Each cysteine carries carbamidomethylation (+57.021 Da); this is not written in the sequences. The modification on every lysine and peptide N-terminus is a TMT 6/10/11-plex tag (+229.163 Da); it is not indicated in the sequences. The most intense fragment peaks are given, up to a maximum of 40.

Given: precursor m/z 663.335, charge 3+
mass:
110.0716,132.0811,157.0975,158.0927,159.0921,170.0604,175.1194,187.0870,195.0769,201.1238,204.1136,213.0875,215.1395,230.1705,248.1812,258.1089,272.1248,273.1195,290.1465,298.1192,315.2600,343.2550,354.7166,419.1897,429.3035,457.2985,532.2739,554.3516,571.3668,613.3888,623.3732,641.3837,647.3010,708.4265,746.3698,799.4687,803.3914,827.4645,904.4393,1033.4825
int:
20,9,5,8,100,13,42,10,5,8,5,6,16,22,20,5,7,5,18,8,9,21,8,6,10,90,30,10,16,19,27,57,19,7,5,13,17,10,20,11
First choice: LNPSWQETGVDIEDR - 0.99
Mods: only the fixed ones
Theoretical neutral mass: 1986.9850 Da
Explained intensity: 80%
Bond coverage: 14 of 14
Neutral mass: 1986.983 Da
Stretches of unproven order: none
Peak labels:
y1	175.1194
y2	290.1465
y3	419.1897
y4	532.2739
y5	647.3010
y6	746.3698
y7	803.3914
y8	904.4393
y9	1033.4825
b1	343.2550
b2	457.2985
b3	554.3516
b4	641.3837
b5	827.4645
y1-NH3	158.0927
y2-NH3	273.1195
b4-H2O	623.3732
a1	315.2600
a2	429.3035
a4	613.3888
a5	799.4687
int. GV	157.0975
int. QE	258.1089
int. GVD	272.1248
imm. W	159.0921
cleaved tag	230.1705

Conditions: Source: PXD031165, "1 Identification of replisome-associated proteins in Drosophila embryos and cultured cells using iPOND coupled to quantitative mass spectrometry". The specimen is from Drosophila melanogaster. Sample conditions: extract: iPOND streptavidin pull-down of EdU-labelled nascent chromatin; multiplexed conditions: EdU pulse and thymidine chase replicates. The digesting enzyme was trypsin. Frag. method: HCD.